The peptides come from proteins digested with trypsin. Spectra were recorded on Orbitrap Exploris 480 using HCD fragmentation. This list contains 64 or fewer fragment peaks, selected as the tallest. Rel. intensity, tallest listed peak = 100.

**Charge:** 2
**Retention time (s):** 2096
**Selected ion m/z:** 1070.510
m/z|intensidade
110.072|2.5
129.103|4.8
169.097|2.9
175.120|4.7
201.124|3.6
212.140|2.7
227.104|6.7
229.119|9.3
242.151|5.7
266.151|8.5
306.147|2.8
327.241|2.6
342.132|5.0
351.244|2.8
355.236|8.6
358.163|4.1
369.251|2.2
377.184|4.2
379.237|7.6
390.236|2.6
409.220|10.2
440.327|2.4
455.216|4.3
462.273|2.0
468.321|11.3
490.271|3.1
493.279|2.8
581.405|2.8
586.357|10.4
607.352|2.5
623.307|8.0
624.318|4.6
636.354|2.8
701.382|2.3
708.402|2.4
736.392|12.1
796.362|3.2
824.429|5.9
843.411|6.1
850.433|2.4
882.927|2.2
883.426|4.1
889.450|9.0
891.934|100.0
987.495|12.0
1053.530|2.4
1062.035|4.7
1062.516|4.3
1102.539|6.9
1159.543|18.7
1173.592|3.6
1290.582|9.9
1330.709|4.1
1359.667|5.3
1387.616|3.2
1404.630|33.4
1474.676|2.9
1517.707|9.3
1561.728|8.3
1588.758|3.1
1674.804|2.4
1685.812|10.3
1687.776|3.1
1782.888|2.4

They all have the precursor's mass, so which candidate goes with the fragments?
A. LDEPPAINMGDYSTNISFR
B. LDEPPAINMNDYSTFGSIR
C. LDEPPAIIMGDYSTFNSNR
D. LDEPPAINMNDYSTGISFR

Candidate A.

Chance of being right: 0.99
Fragment ions: 169.097 (internal-PA), 175.120 (y1), 201.124 (a2), 227.104 (internal-EP), 229.119 (b2), 266.151 (internal-PPA), 342.132 (internal-DEP), 358.163 (b3), 379.237 (internal-PPAI), 409.220 (y3), 455.216 (b4), 493.279 (internal-PPAIN), 623.307 (b6), 624.318 (internal-PPAINM), 636.354 (y5), 736.392 (b7), 824.429 (y7), 843.411 (y15++), 850.433 (b8), 882.927 (y16-H2O++), 883.426 (y16-NH3++), 891.934 (y16++), 987.495 (y8), 1159.543 (y10), 1290.582 (y11), 1387.616 (y12-NH3), 1404.630 (y12), 1517.707 (y13), 1588.758 (y14), 1685.812 (y15)